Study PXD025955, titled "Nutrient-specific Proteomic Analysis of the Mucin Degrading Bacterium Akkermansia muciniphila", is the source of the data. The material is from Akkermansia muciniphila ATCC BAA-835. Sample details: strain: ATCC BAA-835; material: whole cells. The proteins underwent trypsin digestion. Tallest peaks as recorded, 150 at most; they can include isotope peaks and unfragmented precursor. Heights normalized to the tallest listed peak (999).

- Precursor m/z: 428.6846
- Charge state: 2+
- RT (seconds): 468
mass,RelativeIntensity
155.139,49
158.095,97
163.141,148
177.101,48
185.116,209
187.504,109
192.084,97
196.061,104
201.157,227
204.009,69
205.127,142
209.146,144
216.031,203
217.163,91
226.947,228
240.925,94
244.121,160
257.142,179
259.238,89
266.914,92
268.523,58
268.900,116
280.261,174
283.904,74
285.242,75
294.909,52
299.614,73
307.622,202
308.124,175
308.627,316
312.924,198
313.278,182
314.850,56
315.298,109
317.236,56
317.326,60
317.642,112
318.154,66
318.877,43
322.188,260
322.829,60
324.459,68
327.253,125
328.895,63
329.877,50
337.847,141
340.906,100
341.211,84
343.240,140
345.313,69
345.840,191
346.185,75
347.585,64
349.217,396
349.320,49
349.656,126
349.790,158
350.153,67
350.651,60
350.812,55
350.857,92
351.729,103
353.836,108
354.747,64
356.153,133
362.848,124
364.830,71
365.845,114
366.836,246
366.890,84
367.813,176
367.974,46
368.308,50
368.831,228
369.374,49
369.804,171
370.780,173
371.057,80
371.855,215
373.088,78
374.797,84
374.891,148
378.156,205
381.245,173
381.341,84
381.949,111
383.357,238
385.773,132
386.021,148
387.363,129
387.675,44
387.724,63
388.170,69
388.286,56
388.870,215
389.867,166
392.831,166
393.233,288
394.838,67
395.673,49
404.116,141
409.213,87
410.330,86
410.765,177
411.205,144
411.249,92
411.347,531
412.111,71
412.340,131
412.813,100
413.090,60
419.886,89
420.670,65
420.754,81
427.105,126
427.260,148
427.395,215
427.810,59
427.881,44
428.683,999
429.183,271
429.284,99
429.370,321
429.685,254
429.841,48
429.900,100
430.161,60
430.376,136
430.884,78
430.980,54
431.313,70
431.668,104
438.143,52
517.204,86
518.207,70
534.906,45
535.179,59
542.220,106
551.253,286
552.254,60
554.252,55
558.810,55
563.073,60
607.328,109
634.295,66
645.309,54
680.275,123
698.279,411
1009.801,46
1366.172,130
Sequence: TGM(+15.99)NDFR
Certainty: fairly confident, 90%
Other contenders: none found
Modifications: oxidation on M3
Error: +0.2 ppm
Matched intensity: 17%
Cleavages seen: 4 of 6
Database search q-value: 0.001
From protein: TonB-dependent receptor (Amuc_1684, B2UM58)
Protein positions: 237-243
Ions assigned:
y1-NH3: 158.095
y2: 322.188
y5²⁺: 349.656
b4-CH4SO: 356.153
y6²⁺: 378.156
prec²⁺: 428.683
prec²⁺ M+1: 429.183
prec²⁺ M+2: 429.685
b5: 535.179
y4: 551.253
y4 M+1: 552.254
y5-H2O: 680.275
y5: 698.279